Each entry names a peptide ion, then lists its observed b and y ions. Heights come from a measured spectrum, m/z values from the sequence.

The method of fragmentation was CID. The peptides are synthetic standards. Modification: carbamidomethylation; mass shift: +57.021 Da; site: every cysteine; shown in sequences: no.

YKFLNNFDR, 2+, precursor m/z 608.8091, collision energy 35
175.1190 [5] [y1], 290.1459 [9] [y2],
292.1656 [4] [b2], 333.1537 [1] [y5²⁺],
389.6957 [6] [y6²⁺], 437.2143 [28] [y3],
439.2340 [2] [b3], 464.2398 [1] [b7²⁺],
521.7533 [2] [b8²⁺], 527.2775 [39] [y8²⁺],
551.2573 [100] [y4], 552.3181 [29] [b4],
665.3002 [15] [y5], 666.3610 [24] [b5],
780.4039 [10] [b6], 927.4723 [7] [b7],
1042.4993 [14] [b8], 1053.5476 [4] [y8]

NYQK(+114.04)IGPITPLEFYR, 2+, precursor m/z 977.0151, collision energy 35
338.1823 [2] [y2], 406.1721 [7] [b3],
485.2507 [7] [y3], 614.2933 [5] [y4],
648.3100 [8] [b4], 727.3774 [3] [y5],
734.8934 [2] [b12²⁺], 761.3940 [26] [b5],
774.4327 [6] [y12²⁺], 818.4155 [9] [b6],
824.4301 [31] [y6], 838.4620 [7] [y13²⁺],
919.9936 [6] [y14²⁺], 925.4778 [25] [y7],
1028.5524 [8] [b8], 1038.5619 [1] [y8],
1129.6000 [10] [b9], 1135.6146 [32] [y9],
1192.6361 [100] [y10], 1305.7201 [27] [y11],
1339.7368 [2] [b11], 1468.7794 [3] [b12],
1547.8580 [5] [y12], 1615.8479 [2] [b13],
1778.9113 [2] [b14]

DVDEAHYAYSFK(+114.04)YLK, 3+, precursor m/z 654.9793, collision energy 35
215.1026 [5] [b2], 260.1969 [2] [y2],
330.1296 [2] [b3], 333.2027 [1] [y4²⁺],
406.7369 [5] [y5²⁺], 423.2602 [8] [y3],
450.2529 [8] [y6²⁺], 451.1880 [2] [b8²⁺],
459.1722 [1] [b4], 531.7845 [8] [y7²⁺],
532.7196 [5] [b9²⁺], 567.3031 [4] [y8²⁺],
576.2357 [2] [b10²⁺], 665.3981 [10] [y4],
667.2682 [2] [b6], 717.3643 [10] [y10²⁺],
752.8828 [20] [y11²⁺], 770.8388 [2] [b12²⁺],
812.4665 [10] [y5], 817.4041 [9] [y12²⁺],
830.3315 [2] [b7], 852.3704 [3] [b13²⁺],
874.9175 [100] [y13²⁺], 899.4985 [14] [y6],
901.3687 [13] [b8], 908.9125 [13] [b14²⁺],
1062.5619 [4] [y7], 1064.4320 [8] [b9],
1133.5990 [4] [y8], 1151.4640 [4] [b10],
1298.5323 [3] [b11]